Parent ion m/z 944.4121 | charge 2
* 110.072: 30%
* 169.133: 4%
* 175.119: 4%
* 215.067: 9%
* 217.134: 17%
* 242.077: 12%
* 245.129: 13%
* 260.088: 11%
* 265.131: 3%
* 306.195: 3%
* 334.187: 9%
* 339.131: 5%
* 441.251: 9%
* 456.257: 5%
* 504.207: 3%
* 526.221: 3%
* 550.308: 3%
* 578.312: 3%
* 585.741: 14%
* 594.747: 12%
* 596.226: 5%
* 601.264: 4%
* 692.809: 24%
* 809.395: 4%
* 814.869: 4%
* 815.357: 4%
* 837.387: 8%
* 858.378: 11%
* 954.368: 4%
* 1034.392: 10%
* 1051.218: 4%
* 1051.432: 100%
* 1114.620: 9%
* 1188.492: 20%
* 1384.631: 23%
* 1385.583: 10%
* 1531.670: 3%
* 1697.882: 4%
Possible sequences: {"[Carbamidomethyl]-DSPFPVHPGTAEC[Carbamidomethyl]C[Carbamidomethyl]TR": "65%", "D[Carbamidomethyl]SPFPVHPGTAEC[Carbamidomethyl]C[Carbamidomethyl]TR": "25%"}
Protein match: Vitamin D-binding protein (GC, A0A8P0TJY2)
Taxon: Canis lupus
Measured neutral mass: 1886.810 Da
Peak annotations for the leading candidate: imm. H (110.072), y1 (175.119), int(PF-CO) (217.134), b2-H2O (242.077), int(PF) (245.129), b2 (260.088), int(PVH) (334.187), b3-H2O (339.131), int(PFPV) (441.251), b4 (504.207), y9 2+ (526.221), int(PFPVH) (578.312), y10-H2O 2+ (585.741), y10 2+ (594.747), y4 (596.226), b5 (601.264), y12 2+ (692.809), a7 (809.395), y14 2+ (814.869), b7 (837.387), y15 2+ (858.378), y8 (954.368), y9-NH3 (1034.392), y9 (1051.432), y10 (1188.492), y12 (1384.631), y13 (1531.670)

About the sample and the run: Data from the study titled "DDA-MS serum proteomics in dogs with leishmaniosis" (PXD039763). Organism of origin: Canis lupus familiaris. Recorded for this sample: material: serum; extract: SCX elution 100 mM NH4HCO3. Cleavage enzyme: trypsin. MS used: Q Exactive.